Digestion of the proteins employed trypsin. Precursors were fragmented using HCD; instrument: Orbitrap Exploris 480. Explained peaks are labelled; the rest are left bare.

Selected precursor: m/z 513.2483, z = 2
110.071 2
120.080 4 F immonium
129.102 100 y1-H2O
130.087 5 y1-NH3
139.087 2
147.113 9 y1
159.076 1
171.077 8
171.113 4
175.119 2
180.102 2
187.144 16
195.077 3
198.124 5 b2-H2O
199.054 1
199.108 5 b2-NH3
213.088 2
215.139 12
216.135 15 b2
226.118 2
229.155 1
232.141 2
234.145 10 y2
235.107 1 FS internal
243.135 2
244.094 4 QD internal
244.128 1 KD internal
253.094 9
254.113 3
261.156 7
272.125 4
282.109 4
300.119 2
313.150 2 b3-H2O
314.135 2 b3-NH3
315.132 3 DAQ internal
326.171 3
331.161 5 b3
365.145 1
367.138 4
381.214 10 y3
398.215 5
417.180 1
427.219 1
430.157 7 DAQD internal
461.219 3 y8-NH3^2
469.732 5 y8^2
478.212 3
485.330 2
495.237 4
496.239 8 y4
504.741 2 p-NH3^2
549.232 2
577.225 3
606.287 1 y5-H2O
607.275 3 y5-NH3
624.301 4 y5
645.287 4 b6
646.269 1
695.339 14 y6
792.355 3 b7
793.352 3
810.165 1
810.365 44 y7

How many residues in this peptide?
Its length is 9 residues.

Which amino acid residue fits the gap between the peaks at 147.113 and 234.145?
The observed gap, 87.032, agrees with the residue mass of serine (S), 87.032.

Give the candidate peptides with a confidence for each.
SKDAQDFSK
Est. probability: 99%
Also possible: none found

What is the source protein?
Apolipophorin-III (692632, A0A8R2R2W4), residues 139 to 147; it is shared, with other genes numbering 1.